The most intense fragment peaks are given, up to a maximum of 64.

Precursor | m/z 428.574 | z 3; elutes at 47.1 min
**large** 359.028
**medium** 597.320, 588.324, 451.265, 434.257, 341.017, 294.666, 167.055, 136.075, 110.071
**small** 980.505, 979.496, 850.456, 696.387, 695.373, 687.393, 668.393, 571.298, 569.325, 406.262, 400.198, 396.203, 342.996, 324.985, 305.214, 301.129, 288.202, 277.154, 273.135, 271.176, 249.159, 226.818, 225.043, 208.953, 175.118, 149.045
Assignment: [+304.2071]-EYVHYIR 65%; [+304.2071]-EYVHYLR 35%
The I/L forms fit the peaks equally well.
Neutral mass: 1282.700 Da
Labelled peaks (best match): imm. H = 110.071; imm. Y = 136.075; y1 = 175.118; int YI-CO = 249.159; y2-NH3 = 271.176; int HY-CO = 273.135; int YI = 277.154; y2 = 288.202; y4 2+ = 294.666; int HY = 301.129; whole tag = 305.214; int YVH = 400.198; a1 = 406.262; b1 = 434.257; y3 = 451.265; a2 = 569.325; y4-NH3 = 571.298; y4 = 588.324; b2 = 597.320; a3 = 668.393; y5 = 687.393; b3 = 696.387; y6 = 850.456

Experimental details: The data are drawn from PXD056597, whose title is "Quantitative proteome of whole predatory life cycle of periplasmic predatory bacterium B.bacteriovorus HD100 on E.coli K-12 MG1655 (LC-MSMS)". Taxonomy: Bdellovibrio bacteriovorus HD100. Sample details: strain: HD100 and K-12 MG1655; material: cell pellet; genotype: wild type; medium: Ca/HEPES buffer. The proteins underwent trypsin digestion. Source instrument: Orbitrap Fusion Lumos.